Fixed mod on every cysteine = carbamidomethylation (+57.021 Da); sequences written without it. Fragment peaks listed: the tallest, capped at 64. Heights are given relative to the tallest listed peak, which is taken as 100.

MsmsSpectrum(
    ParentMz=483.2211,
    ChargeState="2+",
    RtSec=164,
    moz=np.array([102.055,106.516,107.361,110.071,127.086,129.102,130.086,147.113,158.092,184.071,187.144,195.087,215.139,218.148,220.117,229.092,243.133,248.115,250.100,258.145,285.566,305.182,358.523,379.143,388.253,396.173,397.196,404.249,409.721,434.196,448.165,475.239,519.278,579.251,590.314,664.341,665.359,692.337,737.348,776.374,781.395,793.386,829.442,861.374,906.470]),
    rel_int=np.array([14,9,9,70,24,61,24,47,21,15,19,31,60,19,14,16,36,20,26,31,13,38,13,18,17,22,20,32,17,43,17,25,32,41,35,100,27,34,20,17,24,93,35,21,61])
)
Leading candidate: NNM(+15.99)ADVSAK, 99%
Modified residues: oxidation on M3; Calculated mass: 964.4284 Da; Mass error: -0.8 ppm; Explained intensity: 23%; Bond coverage: 7 of 8; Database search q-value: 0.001; Precursor neutral mass: 964.428 Da
Fragment annotation: 129.102 is y1-H2O; 147.113 is y1; 305.182 is y3; 590.314 is y6; 404.249 is y4; 519.278 is y5; 130.086 is y1-NH3; 737.348 is y7; 218.148 is y2; 229.092 is b2

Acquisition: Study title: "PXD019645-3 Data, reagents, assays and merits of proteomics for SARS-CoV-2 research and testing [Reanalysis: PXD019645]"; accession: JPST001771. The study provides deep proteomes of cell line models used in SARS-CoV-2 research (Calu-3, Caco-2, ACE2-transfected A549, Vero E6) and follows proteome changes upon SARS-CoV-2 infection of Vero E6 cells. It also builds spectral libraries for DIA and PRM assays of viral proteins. Recorded for this sample: material: cells. Proteins were cut into peptides with trypsin. The data come from Orbitrap Fusion Lumos.